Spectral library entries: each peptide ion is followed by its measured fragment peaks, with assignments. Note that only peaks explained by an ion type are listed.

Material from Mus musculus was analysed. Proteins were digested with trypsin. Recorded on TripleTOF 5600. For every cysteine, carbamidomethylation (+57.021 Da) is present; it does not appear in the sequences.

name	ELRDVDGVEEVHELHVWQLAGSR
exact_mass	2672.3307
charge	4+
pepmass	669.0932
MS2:
    (503.297 22) [y5]
    (631.357 31) [y6]
    (728.344 13) [b6]
    (785.390 22) [b7]
    (817.429 39) [y7]
    (884.440 18) [b8]
    (916.486 13) [y8]
    (1013.475 17) [b9]
    (1142.528 10) [b10]
    (1241.583 26) [b11]
    (1337.173 100) [precursor++]
    (1378.665 18) [b12]
    (1432.748 21) [y12]
    (1507.700 41) [b13]
    (1620.794 15) [b14]
Assignment confidence: 99%